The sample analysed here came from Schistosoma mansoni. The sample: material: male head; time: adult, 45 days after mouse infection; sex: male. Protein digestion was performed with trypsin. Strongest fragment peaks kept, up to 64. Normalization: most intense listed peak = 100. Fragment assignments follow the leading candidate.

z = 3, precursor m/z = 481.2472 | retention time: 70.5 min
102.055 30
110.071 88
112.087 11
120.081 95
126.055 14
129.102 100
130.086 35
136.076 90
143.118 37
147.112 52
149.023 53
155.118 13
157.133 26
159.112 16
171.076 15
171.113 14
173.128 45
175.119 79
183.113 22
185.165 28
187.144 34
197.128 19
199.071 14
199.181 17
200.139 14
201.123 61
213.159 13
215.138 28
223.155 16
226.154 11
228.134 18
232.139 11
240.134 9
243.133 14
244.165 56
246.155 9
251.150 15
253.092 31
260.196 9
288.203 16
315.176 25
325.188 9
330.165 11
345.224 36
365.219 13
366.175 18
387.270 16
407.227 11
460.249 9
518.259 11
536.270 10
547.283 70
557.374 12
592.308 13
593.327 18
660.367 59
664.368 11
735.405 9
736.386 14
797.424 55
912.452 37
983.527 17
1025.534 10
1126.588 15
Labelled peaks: y1 +R at 175.12, y2 +A at 246.16, y3 +V at 345.22, y4 +D at 460.25, y5 +S at 547.28, y6 +I at 660.37, y7 +H at 797.42, y8 +D at 912.45, y9 +L at 1025.53, y10 +T at 1126.59, b2-H2O at 199.07, a1 at 102.06, internal TLD at 330.17, internal LDH at 366.18, Imm-H at 110.07, Imm-R-NH3 at 112.09
Matches:
#1 ESVTLDHISDVAR (99%)
Mods: none; Elemental formula: C60H100N18O23; Matched intensity: 31%; Bond coverage: 10 of 12; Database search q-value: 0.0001; Precursor neutral mass: 1440.720 Da; Order not fixed by the main ion series: E1-V3
Probably co-isolated: KQYTALSIEYPK, 3+, precursor 480.93. Ions: y1 at 147.11, y2 at 244.17, y3 at 407.23, y4 at 536.27, b5 at 592.31, y6 at 736.39